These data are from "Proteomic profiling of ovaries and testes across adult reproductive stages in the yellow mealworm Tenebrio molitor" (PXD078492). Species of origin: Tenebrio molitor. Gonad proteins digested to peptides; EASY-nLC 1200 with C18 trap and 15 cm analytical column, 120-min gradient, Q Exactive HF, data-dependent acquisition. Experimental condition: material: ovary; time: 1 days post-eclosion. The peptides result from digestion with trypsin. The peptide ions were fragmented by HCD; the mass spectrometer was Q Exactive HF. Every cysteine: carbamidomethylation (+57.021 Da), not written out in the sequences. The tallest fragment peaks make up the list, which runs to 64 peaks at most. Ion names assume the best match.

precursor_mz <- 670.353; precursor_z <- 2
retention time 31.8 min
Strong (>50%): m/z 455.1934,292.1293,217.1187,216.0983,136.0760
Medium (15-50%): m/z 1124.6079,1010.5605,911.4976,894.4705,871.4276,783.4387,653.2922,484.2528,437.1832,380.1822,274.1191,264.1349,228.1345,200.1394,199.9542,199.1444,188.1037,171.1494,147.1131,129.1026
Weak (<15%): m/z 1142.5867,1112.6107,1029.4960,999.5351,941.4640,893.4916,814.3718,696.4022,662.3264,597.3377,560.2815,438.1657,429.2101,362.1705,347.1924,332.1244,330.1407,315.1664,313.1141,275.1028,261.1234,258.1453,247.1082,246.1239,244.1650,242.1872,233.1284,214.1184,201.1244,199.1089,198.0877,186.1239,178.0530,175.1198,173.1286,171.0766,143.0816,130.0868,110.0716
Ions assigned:
- 147.1131: y1
- 347.1924: y3
- 484.2528: y4
- 597.3377: y5
- 696.4022: y6
- 783.4387: y7
- 911.4976: y8
- 1010.5605: y9
- 1124.6079: y10
- 216.0983: b2
- 330.1407: b3
- 429.2101: b4
- 129.1026: y1-H2O
- 130.0868: y1-NH3
- 258.1453: y2-H2O
- 893.4916: y8-H2O
- 894.4705: y8-NH3
- 198.0877: b2-H2O
- 313.1141: b3-NH3
- 188.1037: a2
- 315.1664: int TNV
- 110.0716: immonium H
Match: NTNVQSVLHAEK [99%]
Monoisotopic mass: 1338.6892 Da | Share of listed intensity explained: 29% | Cleavages seen: 9 of 11 | Measured neutral mass: 1338.691 Da | Order taken from the database: N1-T2, A10-E11